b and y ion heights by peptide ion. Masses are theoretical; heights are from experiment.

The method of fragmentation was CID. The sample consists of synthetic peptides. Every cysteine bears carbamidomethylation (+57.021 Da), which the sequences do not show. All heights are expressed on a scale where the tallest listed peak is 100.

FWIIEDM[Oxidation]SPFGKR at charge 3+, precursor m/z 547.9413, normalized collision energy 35
175.119 2 y1
334.155 22 b2
419.716 2 y7^2
447.239 5 b3
477.229 3 y8^2
541.750 6 y9^2
598.292 17 y10^2
654.834 100 y11^2
747.874 6 y12^2

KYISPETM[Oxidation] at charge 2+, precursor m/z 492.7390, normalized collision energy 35
166.053 16 y1
267.101 51 y2
292.166 6 b2
359.692 1 b6^2
396.144 3 y3
405.250 87 b3
410.216 4 b7^2
580.228 100 y5
589.334 3 b5
693.312 6 y6
718.377 35 b6
819.425 32 b7
856.376 3 y7

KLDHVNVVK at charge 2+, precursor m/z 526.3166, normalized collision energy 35
242.186 9 b2
246.181 15 y2
345.250 7 y3
348.214 11 y6^2
354.195 7 b6^2
357.213 47 b3
403.730 30 b7^2
405.727 9 y7^2
453.264 43 b8^2
459.293 23 y4
462.269 54 y8^2
494.272 33 b4
558.361 14 y5
593.341 17 b5
695.420 100 y6
707.383 7 b6
806.452 36 b7
810.447 70 y7
905.520 97 b8
923.531 69 y8